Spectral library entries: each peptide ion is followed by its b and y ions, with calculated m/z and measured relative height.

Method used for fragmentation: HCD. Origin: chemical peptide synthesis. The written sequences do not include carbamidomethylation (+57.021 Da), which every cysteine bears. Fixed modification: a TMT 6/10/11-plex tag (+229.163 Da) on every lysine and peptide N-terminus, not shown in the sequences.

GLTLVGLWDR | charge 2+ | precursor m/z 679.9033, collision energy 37
175.119 999 y1
287.192 200 b1
290.146 60 y2
400.276 190 b2
476.225 50 y3
501.323 310 b3
589.309 30 y4
614.407 490 b4
646.331 150 y5
713.476 290 b5
745.399 110 y6
770.497 589 b6
858.483 110 y7
883.581 340 b7
959.531 180 y8
1069.661 40 b8
1072.615 70 y9
1184.688 270 b9

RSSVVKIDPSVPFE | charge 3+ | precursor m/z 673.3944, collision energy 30
148.060 20 y1
295.129 100 y2
392.182 539 y3
491.250 20 y4
558.369 20 b6^2
614.911 20 b7^2
672.424 999 b8^2
675.335 110 y6
764.467 120 b10^2
814.001 190 b11^2

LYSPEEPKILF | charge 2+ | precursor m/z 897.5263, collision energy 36
166.086 10 y1
279.170 10 y2
343.254 699 b1
506.318 579 b2
593.350 589 b3
701.903 789 b8^2
749.512 30 y4
758.445 480 b9^2
814.987 300 b10^2
819.445 260 b5
846.565 999 y5
948.488 569 b6
975.608 170 y6
1045.540 40 b7
1104.650 40 y7
1201.703 490 y8
1288.735 200 y9
1451.798 200 y10

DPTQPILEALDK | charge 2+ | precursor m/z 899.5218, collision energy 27
345.197 999 b1
376.276 839 y1
442.250 20 b2
491.303 120 y2
543.298 80 b3
564.347 20 y8^2
604.387 60 y3
671.356 410 b4
675.424 140 y4
727.427 90 y11^2
768.409 20 b5
804.466 80 y5
881.493 70 b6
917.551 70 y6
994.577 40 b7
1123.620 50 b8
1127.687 210 y8
1194.657 20 b9
1255.746 10 y9
1307.741 10 b10
1422.768 90 b11
1453.846 130 y11

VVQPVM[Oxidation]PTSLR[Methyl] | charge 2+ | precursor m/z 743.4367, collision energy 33
189.135 320 y1
302.219 20 y2
329.239 929 b1
389.251 40 y3
428.307 709 b2
465.758 30 y8^2
556.366 999 b3
587.351 160 y5
653.418 20 b4
752.487 270 b5
899.522 190 b6
930.508 300 y8
1058.566 120 y9
1157.635 190 y10
1297.739 30 b10

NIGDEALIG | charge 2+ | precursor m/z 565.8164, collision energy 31
189.123 120 y2
344.213 20 b1
457.297 40 b2
514.319 30 b3
629.346 110 b4
758.388 340 b5
829.425 999 b6
942.509 769 b7

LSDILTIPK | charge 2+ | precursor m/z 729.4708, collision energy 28
343.254 182 b1
473.328 999 y2
545.313 363 b3
658.397 182 b4
687.460 182 y4
771.481 182 b5
800.544 91 y5
872.529 182 b6
913.628 182 y6
985.613 272 b7

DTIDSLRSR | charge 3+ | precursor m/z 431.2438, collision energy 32
175.119 130 y1
209.630 20 y3^2
262.151 70 y2
266.172 50 y4^2
309.688 999 y5^2
345.197 110 b1
367.201 20 y6^2
418.252 60 y3
423.743 20 y7^2
446.245 370 b2
474.267 240 y8^2
515.790 40 b7^2
531.336 40 y4
559.329 140 b3
618.368 30 y5
674.356 609 b4
733.395 40 y6
761.388 60 b5